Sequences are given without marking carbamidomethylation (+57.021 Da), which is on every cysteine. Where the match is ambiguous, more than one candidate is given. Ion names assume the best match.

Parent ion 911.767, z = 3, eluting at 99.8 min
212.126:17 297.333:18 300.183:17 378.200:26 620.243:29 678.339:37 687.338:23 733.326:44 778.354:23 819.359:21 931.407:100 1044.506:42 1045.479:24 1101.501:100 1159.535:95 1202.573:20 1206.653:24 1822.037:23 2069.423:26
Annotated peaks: 931.41 = y9, 1101.50 = y11, 1159.54 = b11, 733.33 = b7, 1044.51 = b10, 678.34 = b13-H2O(2+), 620.24 = b6, 378.20 = y4, 687.34 = b13(2+), 1202.57 = y12
Shortlist:
1. (pyro)-QAQDGHLPTLDLTASTGISDTSYSGSK: good
Modifications: cyclisation to pyroglutamate on the N-terminus
Bonds covered: 9 of 26
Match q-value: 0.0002
Residues whose order the peaks leave open: Q1-H6, P8-L10, L12-T13, A14-S15, G17-I18, S19-Y23, S24-K27

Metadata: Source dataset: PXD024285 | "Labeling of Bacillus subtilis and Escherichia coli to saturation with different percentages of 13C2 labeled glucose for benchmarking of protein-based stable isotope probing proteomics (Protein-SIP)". The study's record names Escherichia coli and Bacillus subtilis subsp. subtilis 6051-HGW. Sample conditions: strain: K12; material: cells; medium: M9 minimal medium with glucose; treatment: glucose-2-13C labeling; dose: 0% 13C2 glucose (natural abundance). Digestion enzyme: trypsin. The instrument in this experiment was Q Exactive Plus; ions were fragmented by HCD.